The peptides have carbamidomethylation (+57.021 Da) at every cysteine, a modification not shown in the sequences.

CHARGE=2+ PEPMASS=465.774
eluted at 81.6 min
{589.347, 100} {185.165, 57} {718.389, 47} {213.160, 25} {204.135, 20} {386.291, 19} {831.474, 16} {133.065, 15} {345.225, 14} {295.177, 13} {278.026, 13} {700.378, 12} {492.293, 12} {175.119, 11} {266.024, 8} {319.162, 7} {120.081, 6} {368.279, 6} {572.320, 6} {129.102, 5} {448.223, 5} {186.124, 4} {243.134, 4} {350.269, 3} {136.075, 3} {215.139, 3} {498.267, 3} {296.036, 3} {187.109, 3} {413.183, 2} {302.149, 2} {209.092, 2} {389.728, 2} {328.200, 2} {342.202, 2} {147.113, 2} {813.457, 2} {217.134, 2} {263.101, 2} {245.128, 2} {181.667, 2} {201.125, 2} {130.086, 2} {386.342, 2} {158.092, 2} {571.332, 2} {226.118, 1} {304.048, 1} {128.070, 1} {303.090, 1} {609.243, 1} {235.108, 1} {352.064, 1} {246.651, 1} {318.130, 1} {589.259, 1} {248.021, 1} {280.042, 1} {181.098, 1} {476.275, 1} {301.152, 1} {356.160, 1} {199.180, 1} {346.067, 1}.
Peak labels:
120.08,imm. F
158.09,y1-17
175.12,y1
185.17,a2
213.16,b2
215.14,int LE-28
217.13,int PF-28
243.13,int LE
245.13,int PF
246.65,y4^2
295.18,y5^2
302.15,int PFG
328.20,y3-17
342.20,b3
345.23,y3
492.29,y4
572.32,y5-17
589.35,y5
700.38,y6-18
718.39,y6
813.46,y7-18
831.47,y7
Match: VLEPFGIR
Certainty: high
Competing matches: none found
Modifications: none; Chemical formula: C44H71N11O11; Monoisotopic mass: 929.5335 Da; Bond coverage: 6 of 7; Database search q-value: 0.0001; From protein: Putative acetolactate synthase small subunit (ilvH, P9WKJ3); Protein positions: 140-147; Taxon: Mycobacterium tuberculosis

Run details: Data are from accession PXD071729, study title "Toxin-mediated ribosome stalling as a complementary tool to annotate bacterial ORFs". The sample comes from Mycobacterium tuberculosis H37Rv. The protease used was trypsin. MS used: Orbitrap Eclipse.